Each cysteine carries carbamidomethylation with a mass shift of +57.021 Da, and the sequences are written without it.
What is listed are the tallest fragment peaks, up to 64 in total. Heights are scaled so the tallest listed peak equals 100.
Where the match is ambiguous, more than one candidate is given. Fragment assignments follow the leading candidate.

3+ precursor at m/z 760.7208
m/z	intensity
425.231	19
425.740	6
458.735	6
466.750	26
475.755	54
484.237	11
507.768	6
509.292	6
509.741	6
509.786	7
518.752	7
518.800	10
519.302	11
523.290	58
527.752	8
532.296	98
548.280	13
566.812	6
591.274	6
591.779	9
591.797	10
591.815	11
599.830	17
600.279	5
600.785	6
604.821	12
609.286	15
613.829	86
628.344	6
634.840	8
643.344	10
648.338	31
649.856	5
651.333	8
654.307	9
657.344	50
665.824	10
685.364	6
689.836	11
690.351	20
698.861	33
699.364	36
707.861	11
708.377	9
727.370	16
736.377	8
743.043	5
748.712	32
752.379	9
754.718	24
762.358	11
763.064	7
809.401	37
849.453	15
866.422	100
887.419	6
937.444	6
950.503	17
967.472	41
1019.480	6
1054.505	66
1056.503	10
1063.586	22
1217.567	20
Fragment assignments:
425.23 b7++
466.75 b8-H2O++
475.76 b8++
484.24 y9++
518.75 y10-H2O++
523.29 b9-H2O++
527.75 y10++
532.30 b9++
600.28 y11-H2O++
600.79 y11-H2O++ isotope
604.82 b10-H2O++
609.29 y11++
613.83 b10++
648.34 b11-H2O++
651.33 y5+
657.34 b11++
665.82 y12++
698.86 b12-H2O++
699.36 b12-H2O++ isotope
707.86 b12++
727.37 b13-H2O++
736.38 b13++
752.38 y6+
754.72 precursor-H2O+++
809.40 y7+
849.45 b7+
866.42 y8+
937.44 b17++
950.50 b8+
967.47 y9+
1054.51 y10+
1063.59 b9+
1217.57 y11+
Best match: KLHEQNVTLYSTGGTEDFIK
Est. probability: 99%
Alternatives: none close
Formula: C101H158N26O34; Calculated monoisotopic mass: 2279.1434 Da; Precursor mass error: -1.2 ppm; Matched intensity: 77%; Bond coverage: 10 of 19; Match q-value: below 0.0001; Neutral mass: 2279.141 Da; Order taken from the database: K1-V7, E16-D17, F18-K20

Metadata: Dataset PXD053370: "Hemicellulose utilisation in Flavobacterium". The sample is from Flavobacterium sp. F52. Digestion: trypsin. Which instrument? Orbitrap Fusion.